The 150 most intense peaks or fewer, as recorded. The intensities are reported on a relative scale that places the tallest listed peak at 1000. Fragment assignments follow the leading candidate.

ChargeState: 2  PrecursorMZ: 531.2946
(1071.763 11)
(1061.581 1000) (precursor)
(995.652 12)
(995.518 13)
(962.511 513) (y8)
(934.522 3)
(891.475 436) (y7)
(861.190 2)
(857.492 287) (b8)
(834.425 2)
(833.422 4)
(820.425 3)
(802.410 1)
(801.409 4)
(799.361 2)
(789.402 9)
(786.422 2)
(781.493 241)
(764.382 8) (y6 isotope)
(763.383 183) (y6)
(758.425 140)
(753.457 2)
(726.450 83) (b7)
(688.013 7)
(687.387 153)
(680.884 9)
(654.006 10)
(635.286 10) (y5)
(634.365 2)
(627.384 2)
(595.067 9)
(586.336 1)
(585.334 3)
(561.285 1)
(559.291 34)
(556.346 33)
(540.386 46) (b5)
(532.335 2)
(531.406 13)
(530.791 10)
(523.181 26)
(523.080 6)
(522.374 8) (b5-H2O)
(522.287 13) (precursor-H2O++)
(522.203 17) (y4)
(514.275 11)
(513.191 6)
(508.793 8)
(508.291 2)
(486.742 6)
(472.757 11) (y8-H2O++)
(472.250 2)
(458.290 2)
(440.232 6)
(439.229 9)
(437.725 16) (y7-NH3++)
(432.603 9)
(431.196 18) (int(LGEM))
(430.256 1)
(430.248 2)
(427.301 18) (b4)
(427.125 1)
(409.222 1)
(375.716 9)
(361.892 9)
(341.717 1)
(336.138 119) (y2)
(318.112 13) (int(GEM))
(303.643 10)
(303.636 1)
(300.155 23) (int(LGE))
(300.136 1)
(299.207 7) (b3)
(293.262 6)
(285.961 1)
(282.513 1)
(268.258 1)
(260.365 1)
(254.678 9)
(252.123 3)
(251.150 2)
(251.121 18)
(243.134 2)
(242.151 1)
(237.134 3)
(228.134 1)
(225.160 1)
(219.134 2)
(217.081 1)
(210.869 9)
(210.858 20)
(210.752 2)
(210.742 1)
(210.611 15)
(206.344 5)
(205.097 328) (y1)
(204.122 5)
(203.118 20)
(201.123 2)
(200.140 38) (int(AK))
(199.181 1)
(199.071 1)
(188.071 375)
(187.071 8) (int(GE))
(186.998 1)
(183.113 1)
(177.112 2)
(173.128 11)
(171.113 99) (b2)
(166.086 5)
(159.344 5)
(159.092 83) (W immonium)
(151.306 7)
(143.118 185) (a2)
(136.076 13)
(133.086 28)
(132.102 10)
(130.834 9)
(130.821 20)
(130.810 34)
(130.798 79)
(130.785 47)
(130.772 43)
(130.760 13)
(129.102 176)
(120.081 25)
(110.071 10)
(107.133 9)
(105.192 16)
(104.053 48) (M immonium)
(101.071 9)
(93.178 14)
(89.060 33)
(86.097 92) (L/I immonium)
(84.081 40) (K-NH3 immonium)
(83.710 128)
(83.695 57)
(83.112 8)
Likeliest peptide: VAKKLGEMW
Chance of being right: 0.99
PTMs: none
Calculated mass: 1060.5739 Da
Error: +0.7 ppm
Share of listed intensity explained: 63%
Backbone bonds with an ion: 7 of 8
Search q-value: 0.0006
Order not shown by the fragments: G6-E7

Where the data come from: The sample was taken from Homo sapiens. The sample: material: lung tumor tissue; clinical group: non-small cell lung carcinoma; extract: MHC class I immunoprecipitation (W6/32), eluted peptides. The analysis was done without digesting the sample with a protease. Measurements were performed with orbitrap as the instrument.